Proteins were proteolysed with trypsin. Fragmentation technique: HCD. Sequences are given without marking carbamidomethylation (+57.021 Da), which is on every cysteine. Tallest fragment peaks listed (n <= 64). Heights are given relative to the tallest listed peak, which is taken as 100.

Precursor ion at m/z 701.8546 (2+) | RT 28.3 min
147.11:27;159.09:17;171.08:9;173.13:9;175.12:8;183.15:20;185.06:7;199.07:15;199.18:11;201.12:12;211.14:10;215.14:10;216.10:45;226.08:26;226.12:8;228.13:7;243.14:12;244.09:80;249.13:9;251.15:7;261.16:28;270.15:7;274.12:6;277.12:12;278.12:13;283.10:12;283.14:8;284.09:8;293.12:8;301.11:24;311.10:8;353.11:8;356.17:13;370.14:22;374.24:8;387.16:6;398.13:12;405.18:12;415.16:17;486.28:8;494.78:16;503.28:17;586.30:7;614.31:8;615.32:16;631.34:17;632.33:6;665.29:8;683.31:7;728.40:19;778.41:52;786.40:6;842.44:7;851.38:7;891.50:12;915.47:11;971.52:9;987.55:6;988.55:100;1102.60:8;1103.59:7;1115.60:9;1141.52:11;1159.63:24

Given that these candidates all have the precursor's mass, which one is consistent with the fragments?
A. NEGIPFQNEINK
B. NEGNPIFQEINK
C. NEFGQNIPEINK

Answer B: NEGNPIFQEINK. Matched b and y ion counts: 8 for A, 14 for B and 6 for C.

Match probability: 0.99
Identified fragments: 147.11 -> y1 | 183.15 -> int PI-CO | 211.14 -> int PI | 215.14 -> int EI-CO | 216.10 -> a2 | 226.08 -> b2-H2O | 228.13 -> int IN | 243.14 -> int EI | 244.09 -> b2 | 261.16 -> y2 | 283.10 -> b3-H2O | 284.09 -> b3-NH3 | 301.11 -> b3 | 374.24 -> y3 | 387.16 -> a4 | 398.13 -> b4-NH3 | 405.18 -> int FQE | 415.16 -> b4 | 486.28 -> int PIFQ | 494.78 -> y8++ | 503.28 -> y4 | 614.31 -> y5-NH3 | 615.32 -> int PIFQE | 631.34 -> y5 | 728.40 -> int PIFQEI | 778.41 -> y6 | 891.50 -> y7 | 971.52 -> y8-NH3 | 988.55 -> y8 | 1102.60 -> y9 | 1159.63 -> y10